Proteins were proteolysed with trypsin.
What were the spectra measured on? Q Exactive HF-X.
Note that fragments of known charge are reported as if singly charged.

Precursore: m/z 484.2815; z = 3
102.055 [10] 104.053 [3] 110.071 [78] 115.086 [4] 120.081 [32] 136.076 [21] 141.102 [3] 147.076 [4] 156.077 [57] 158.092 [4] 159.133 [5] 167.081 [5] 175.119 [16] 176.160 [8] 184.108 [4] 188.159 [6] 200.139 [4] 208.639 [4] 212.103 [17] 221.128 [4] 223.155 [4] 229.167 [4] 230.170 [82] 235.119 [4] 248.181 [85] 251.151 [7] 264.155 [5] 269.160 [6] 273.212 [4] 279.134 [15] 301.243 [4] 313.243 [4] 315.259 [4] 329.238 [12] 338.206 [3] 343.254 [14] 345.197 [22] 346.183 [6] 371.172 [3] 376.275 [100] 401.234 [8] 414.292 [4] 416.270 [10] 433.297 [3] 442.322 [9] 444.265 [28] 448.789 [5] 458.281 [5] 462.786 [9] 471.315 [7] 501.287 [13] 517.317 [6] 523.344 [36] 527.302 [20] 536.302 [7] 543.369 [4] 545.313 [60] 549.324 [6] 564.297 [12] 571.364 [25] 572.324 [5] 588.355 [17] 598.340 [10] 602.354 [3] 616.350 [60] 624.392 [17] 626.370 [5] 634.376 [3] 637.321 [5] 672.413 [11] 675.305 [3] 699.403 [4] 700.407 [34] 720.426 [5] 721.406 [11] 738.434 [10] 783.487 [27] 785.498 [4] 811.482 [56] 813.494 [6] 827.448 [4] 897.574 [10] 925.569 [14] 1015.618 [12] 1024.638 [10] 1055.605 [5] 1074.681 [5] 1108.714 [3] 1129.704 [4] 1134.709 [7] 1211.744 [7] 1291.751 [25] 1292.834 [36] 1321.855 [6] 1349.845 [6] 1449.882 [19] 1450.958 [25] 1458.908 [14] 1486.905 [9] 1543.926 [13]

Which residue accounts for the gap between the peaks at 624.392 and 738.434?
The gap comes to 114.042. The residue that fits is asparagine (N), residue mass 114.043.

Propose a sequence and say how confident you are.
(tmt)-DVTAPNTFK(tmt) [confident, 99%]

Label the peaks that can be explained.
376.275 = y1+; 230.170 = whole tag; 545.313 = b3+; 616.350 = b4+; 523.344 = y2+; 120.081 = imm. F; 444.265 = b2+; 345.197 = b1+; 527.302 = b3-H2O+; 588.355 = a4+; 624.392 = y3+; 721.406 = y4-NH3+; 738.434 = y4+; 598.340 = b4-H2O+; 416.270 = a2+; 517.317 = a3+; 720.426 = y4-H2O+; 827.448 = b6+

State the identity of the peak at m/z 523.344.
The peak at m/z 523.344 is assigned to y2+, which represents the last 2 residues (FK), charge 1+.